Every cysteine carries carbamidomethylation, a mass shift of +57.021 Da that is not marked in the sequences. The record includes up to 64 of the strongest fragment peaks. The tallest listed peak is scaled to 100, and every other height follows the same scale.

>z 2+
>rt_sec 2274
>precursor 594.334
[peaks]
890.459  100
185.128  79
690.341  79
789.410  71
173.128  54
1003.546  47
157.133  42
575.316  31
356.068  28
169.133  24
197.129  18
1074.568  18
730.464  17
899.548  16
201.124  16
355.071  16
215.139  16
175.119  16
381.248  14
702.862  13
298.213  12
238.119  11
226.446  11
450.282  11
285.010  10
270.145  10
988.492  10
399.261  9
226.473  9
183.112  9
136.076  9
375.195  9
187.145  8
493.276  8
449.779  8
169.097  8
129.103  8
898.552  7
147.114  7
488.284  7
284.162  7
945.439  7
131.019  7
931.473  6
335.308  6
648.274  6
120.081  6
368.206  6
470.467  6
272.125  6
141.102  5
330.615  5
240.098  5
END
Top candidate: LALTVDSLAER - 0.99
Elemental formula: C51H90N14O18
Matched intensity: 65%
Peak annotations:
a2	157.133
int(TV-28)	173.128
y1	175.119
int(TV-18)	183.112
b2	185.128
int(LT-28)	187.145
int(LT-18)	197.129
int(TV)	201.124
int(LT)	215.139
b3	298.213
y3	375.195
b4-18	381.248
b4	399.261
y4	488.284
y5	575.316
y6	690.341
y7	789.410
y8	890.459
y9	1003.546

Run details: Conditions of this sample: organism: Mycobacterium smegmatis; material: cell lysate immunoprecipitate; treatment: anti-FLAG pull-down; time: 12 h growth. Proteins were subjected to digestion with trypsin. How were the spectra acquired? On orbitrap, using HCD.